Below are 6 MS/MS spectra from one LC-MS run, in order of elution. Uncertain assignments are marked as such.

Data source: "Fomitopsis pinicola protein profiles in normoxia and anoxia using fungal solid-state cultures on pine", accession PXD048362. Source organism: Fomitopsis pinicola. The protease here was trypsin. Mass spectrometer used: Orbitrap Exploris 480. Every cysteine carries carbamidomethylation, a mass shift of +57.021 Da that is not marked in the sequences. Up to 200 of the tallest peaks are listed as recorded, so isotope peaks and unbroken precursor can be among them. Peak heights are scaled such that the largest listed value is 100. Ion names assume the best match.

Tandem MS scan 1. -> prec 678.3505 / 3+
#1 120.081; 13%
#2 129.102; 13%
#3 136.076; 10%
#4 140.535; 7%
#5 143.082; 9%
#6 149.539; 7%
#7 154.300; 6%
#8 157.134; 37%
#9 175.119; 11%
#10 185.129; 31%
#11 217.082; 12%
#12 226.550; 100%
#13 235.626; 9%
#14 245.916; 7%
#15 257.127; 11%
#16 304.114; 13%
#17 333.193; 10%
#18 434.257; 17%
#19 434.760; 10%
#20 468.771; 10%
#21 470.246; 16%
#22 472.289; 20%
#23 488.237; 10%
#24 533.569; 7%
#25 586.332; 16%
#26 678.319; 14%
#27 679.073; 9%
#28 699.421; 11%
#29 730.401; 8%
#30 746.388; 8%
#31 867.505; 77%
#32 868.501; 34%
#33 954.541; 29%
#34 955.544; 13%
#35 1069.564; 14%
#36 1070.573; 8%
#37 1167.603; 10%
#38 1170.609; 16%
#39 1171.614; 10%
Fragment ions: [(175.119, "y1 +R"), (333.193, "y3 +GT"), (470.246, "y4 +H"), (235.626, "y4^2+"), (730.401, "y6 +FL"), (143.082, "b2 +AA"), (257.127, "b3 +N"), (120.081, "imm. F"), (136.076, "imm. Y")]
Best hit: AANIVNHFYTTAFLHGTR, probability 90%
Formula: C93H137N27O25
Intensity explained: 14%
Likely also present: ALTDSPALNPLSR, charge 2, m/z 677.87; its peaks: b2 185.129, y4 472.289, b5 488.237, y5 586.332, y8 867.505, y9 954.541, y10 1069.564, y11 1170.609

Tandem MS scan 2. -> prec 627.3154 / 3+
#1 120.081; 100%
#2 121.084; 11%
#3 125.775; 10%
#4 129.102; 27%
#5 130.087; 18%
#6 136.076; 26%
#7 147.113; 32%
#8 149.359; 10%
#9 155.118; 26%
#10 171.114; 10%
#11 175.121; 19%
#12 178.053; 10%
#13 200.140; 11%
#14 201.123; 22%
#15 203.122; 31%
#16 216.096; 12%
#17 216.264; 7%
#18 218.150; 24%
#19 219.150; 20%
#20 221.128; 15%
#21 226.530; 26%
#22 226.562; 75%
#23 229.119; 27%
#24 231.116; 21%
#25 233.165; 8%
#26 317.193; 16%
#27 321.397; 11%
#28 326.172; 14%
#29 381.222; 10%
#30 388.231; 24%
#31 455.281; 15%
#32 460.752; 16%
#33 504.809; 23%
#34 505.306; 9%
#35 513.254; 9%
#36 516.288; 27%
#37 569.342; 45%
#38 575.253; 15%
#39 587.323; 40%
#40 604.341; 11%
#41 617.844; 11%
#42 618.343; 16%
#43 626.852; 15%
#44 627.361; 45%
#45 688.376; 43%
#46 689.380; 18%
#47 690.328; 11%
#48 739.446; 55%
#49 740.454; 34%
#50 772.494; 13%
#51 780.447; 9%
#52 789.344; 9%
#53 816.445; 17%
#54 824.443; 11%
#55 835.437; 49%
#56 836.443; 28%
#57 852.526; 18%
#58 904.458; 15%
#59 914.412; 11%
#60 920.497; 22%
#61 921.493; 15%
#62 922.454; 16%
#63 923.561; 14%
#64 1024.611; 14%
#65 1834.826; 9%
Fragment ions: [(175.121, "y1 +R"), (317.193, "y3 +AA"), (388.231, "y4 +A"), (516.288, "y5 +Q"), (587.323, "y6 +A"), (688.376, "y7 +T"), (835.437, "y8 +F"), (231.116, "b2 +VM"), (575.253, "b5 +ETN"), (914.412, "b9-H2O"), (203.122, "a2"), (120.081, "imm. F"), (121.084, "imm. F iso1"), (689.380, "y7 iso1"), (836.443, "y8 iso1")]
Best hit: VMETNVNGSLFTAQAAAR, probability 99%
Formula: C79H130N24O27S
Intensity explained: 32%
Likely also present: VETALGLPVTPR, charge 2, m/z 626.87; its peaks: b2 229.119, y5 569.342, y7 739.446, y8 852.526, y10 1024.611

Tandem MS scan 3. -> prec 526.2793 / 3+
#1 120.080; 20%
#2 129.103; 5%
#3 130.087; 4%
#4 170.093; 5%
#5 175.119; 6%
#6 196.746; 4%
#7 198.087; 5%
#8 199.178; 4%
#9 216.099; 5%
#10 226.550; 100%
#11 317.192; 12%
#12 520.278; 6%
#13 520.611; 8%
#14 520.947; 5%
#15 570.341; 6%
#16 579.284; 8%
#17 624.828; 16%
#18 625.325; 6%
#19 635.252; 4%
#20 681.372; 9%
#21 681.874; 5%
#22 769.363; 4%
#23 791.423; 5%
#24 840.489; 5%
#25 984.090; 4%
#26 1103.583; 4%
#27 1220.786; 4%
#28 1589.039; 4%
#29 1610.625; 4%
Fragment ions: [(175.119, "y1 +R"), (317.192, "y3 +AA"), (579.284, "y5 +FD"), (624.828, "y10^2+"), (681.372, "y11^2+ +L"), (216.099, "b2 +QS"), (198.087, "b2-H2O"), (769.363, "b6-NH3"), (520.278, "p-H2O^3+"), (520.611, "p-NH3^3+"), (120.080, "imm. F"), (520.947, "p-NH3^3+ iso1"), (625.325, "y10^2+ iso1"), (681.874, "y11^2+ iso1")]
Best hit: QSLWDRLVFDAAR, probability 90%
Formula: C71H109N21O20
Intensity explained: 42%

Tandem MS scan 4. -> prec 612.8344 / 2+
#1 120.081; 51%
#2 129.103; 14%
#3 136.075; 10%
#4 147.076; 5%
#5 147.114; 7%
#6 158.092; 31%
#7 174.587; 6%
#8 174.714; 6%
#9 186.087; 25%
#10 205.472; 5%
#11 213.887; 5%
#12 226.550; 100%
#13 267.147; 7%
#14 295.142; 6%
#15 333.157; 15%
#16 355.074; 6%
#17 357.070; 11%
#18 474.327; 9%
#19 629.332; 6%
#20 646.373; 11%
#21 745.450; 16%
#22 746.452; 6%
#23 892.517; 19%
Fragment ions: [(147.114, "y1 +K"), (474.327, "y4 +ILT"), (646.373, "y6 +GD"), (745.450, "y7 +V"), (892.517, "y8 +F"), (186.087, "b2 +NA"), (333.157, "b3 +F"), (129.103, "y1-H2O"), (158.092, "a2"), (120.081, "imm. F"), (746.452, "y7 iso1")]
Best hit: NAFFVGDILTK, probability 99%
Formula: C58H89N13O16
Intensity explained: 54%

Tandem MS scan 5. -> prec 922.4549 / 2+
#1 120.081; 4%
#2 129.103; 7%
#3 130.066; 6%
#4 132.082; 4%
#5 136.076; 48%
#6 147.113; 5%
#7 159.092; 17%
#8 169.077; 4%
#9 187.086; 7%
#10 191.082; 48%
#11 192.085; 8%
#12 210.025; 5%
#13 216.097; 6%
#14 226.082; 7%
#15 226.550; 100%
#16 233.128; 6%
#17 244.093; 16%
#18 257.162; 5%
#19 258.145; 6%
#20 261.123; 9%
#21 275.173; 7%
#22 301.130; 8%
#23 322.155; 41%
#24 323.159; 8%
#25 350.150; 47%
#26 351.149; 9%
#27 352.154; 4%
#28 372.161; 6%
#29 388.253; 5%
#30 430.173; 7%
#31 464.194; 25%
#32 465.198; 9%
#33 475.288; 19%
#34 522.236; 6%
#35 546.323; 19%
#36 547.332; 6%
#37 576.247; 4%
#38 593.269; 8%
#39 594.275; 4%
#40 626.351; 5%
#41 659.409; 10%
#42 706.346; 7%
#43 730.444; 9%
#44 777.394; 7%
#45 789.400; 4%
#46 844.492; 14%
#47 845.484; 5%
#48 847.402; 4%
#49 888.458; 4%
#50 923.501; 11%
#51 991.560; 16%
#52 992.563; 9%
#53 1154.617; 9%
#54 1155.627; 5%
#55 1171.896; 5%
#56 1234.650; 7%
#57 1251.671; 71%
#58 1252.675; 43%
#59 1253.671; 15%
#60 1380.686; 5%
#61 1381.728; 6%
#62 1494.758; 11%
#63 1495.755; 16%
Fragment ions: [(147.113, "y1 +K"), (275.173, "y2 +Q"), (388.253, "y3 +I"), (475.288, "y4 +S"), (546.323, "y5 +A"), (659.409, "y6 +I"), (730.444, "y7 +A"), (844.492, "y8 +N"), (991.560, "y9 +F"), (1154.617, "y10 +Y"), (1251.671, "y11 +P"), (626.351, "y11^2+"), (1494.758, "y13 +NE"), (350.150, "b2 +YW"), (464.194, "b3 +N"), (129.103, "y1-H2O"), (257.162, "y2-H2O"), (258.145, "y2-NH3"), (1234.650, "y11-NH3"), (322.155, "a2"), (216.097, "int(NE-CO)"), (226.082, "int(NE-H2O)"), (233.128, "int(PY-CO)"), (244.093, "int(NE)"), (261.123, "int(PY)"), (301.130, "int(WN)"), (430.173, "int(WNE)"), (522.236, "int(PYFN)"), (593.269, "int(PYFNA)"), (120.081, "imm. F"), (136.076, "imm. Y"), (159.092, "imm. W"), (323.159, "a2 iso1"), (465.198, "b3 iso1"), (594.275, "int(PYFNA) iso1"), (992.563, "y9 iso1"), (1155.627, "y10 iso1"), (1252.675, "y11 iso1"), (1253.671, "y11 iso2"), (1495.755, "y13 iso1")]
Best hit: YWNEPYFNAIASIQK, probability 50% or YWNEPYFNALASLQK, probability 50%
Leucine and isoleucine cannot be told apart here.

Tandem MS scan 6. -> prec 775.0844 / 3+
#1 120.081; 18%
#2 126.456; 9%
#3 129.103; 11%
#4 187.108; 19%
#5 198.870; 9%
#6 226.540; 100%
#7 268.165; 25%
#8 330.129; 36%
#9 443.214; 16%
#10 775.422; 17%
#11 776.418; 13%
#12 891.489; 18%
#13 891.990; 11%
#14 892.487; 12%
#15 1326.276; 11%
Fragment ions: [(891.489, "y17^2+"), (330.129, "b3 +DVD"), (443.214, "b4 +L"), (129.103, "y1-H2O"), (187.108, "a2"), (268.165, "int(PLG)"), (891.990, "y17^2+ iso1"), (892.487, "y17^2+ iso2")]
Best hit: DVDLVPLGIALDDQEDGKALVK, probability 60%